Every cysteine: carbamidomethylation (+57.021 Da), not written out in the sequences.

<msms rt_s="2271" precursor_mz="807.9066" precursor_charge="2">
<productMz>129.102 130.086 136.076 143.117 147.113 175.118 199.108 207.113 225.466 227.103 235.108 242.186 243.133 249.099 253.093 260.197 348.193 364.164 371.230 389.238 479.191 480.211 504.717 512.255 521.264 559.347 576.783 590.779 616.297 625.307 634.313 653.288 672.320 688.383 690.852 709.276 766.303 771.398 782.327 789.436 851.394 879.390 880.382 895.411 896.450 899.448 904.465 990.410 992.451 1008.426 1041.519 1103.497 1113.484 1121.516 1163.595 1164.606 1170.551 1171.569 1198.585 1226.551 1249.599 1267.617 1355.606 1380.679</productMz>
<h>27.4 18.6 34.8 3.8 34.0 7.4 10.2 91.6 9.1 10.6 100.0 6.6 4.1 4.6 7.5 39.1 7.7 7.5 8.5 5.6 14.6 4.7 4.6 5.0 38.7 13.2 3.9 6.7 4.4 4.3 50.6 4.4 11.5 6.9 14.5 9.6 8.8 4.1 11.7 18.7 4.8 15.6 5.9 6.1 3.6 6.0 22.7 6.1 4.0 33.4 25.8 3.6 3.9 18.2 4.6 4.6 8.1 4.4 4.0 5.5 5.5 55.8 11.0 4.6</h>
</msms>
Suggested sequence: AYLPEHDTEGLEIK (prob. 0.99)
PTMs: none
Formula: C72H111N17O25
Calculated mass: 1613.7937 Da
Share of listed intensity explained: 78%
Backbone bonds with an ion: 12 of 13
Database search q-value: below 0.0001
Precursor neutral mass: 1613.799 Da
Fragment ions:
- 129.102: y1-H2O
- 130.086: y1-NH3
- 136.076: immonium Y
- 147.113: y1
- 199.108: int PE-CO
- 207.113: a2
- 227.103: int PE
- 235.108: b2
- 242.186: y2-H2O
- 243.133: int LE
- 253.093: int HD
- 260.197: y2
- 348.193: b3
- 364.164: int PEH
- 371.230: y3-H2O
- 389.238: y3
- 479.191: int PEHD
- 512.255: y9-H2O 2+
- 521.264: y9 2+
- 559.347: y5
- 576.783: y10-H2O 2+
- 625.307: y11-H2O 2+
- 634.313: y11 2+
- 688.383: y6
- 690.852: y12 2+
- 709.276: int PEHDTE
- 789.436: y7
- 904.465: y8
- 1041.519: y9
- 1113.484: b10
- 1170.551: y10
- 1226.551: b11
- 1249.599: y11-H2O
- 1267.617: y11
- 1355.606: b12
- 1380.679: y12

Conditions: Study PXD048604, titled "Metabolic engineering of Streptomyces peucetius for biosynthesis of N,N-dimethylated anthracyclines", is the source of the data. Sample: Streptomyces peucetius subsp. caesius. Enzyme: trypsin. Setup: Q Exactive HF, HCD.